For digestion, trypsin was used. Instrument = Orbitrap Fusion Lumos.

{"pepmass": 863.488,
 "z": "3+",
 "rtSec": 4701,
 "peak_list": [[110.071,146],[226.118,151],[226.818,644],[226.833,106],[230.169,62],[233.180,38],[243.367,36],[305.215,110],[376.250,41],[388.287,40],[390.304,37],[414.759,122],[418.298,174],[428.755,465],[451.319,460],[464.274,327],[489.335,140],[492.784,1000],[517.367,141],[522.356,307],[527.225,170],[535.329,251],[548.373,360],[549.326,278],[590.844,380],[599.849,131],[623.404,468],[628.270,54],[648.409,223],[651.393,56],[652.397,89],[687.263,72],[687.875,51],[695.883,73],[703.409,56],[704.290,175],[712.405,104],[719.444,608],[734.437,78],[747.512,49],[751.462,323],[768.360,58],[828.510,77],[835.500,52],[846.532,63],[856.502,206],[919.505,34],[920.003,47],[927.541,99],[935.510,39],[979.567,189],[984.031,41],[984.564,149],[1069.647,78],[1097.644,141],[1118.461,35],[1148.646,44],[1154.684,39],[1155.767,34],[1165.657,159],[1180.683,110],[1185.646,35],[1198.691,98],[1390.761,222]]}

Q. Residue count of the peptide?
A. It has 18 residues.

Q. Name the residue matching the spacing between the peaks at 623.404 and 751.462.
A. The peaks are 128.058 apart, matching glutamine (Q) with residue mass 128.059.

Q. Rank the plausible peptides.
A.
1. [+304.2071]-LVMAHAGITPQWDLQTAK[+304.2071] (confident)

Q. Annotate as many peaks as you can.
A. b7++ 492.784 | b4+ 719.444 | y3+ 623.404 | b5++ 428.755 | y1+ 451.319 | b9-H2O++ 590.844 | b6++ 464.274 | y4+ 751.462 | y2+ 522.356 | b8++ 549.326 | b3+ 648.409 | y9+ 1390.761 | b5+ 856.502 | y6+ 979.567 | b1+ 418.298 | internal PQWD 527.225 | y7+ 1165.657 | internal PQ 226.118 | b7+ 984.564 | immonium H 110.071 | b2+ 517.367 | b8+ 1097.644 | b9++ 599.849 | b9-H2O+ 1180.683 | intact tag 305.215 | b11++ 712.405 | b6+ 927.541 | b9+ 1198.691 | a8+ 1069.647 | y4-NH3+ 734.437 | a5+ 828.510 | y9++ 695.883 | y5-H2O+ 846.532 | b14++ 13C 920.003 | y14++ 935.510 | a1+ 390.304 | b14++ 919.505

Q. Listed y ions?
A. y1, y2, y3, y4, y6, y7, y9 and y14.

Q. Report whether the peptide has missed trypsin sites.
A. None.